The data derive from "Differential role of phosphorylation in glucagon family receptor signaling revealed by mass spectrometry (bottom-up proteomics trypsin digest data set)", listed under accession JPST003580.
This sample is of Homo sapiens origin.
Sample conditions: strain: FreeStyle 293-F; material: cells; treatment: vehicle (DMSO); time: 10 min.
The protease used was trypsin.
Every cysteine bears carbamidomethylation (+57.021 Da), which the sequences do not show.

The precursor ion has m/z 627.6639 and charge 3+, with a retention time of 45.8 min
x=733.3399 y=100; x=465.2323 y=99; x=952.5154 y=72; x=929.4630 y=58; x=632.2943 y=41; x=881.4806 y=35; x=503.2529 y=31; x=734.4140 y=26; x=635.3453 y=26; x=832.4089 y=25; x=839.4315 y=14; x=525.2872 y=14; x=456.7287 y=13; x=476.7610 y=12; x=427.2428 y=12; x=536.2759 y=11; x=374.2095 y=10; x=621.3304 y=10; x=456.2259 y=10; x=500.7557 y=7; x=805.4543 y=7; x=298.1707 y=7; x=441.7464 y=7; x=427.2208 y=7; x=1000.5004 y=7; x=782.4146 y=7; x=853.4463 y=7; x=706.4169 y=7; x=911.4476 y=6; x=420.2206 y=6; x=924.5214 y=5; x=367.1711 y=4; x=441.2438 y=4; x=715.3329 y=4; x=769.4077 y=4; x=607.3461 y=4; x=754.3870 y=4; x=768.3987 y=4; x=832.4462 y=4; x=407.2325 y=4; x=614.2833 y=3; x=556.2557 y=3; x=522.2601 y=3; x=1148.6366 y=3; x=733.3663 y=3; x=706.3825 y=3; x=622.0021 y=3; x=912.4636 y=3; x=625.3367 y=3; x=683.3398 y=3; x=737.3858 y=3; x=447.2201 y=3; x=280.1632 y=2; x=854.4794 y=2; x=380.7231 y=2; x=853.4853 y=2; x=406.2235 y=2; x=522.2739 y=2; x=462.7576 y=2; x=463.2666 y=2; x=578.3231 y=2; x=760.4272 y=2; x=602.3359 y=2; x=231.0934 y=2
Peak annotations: y3 at 374.21 | y4 at 503.25 | y5 at 632.29 | y6 at 733.34 | y6^2+ at 367.17 | y7 at 832.41 | y8 at 929.46 | y8^2+ at 465.23 | y9 at 1000.50 | y9^2+ at 500.76 | b4 at 407.23 | b5 at 536.28 | b6 at 635.35 | b7 at 734.41 | b8 at 881.48 | b8^2+ at 441.24 | b9 at 952.52 | b9^2+ at 476.76 | b10^2+ at 525.29 | b11 at 1148.64 | b14^2+ at 754.39 | y5-H2O at 614.28 | y6-H2O at 715.33 | y8-H2O at 911.45 | y8-H2O^2+ at 456.23 | a7 at 706.42 | a8 at 853.49 | a9 at 924.52 | int TE at 231.09 | int PVTEE at 556.26
Sequence: LGVHEVVFAPVTEEQAR
Confidence: confident
PTMs: none
Explained intensity: 80%
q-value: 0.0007
Precursor neutral mass: 1879.970 Da
Stretches of unproven order: L1-H4, Q15-R17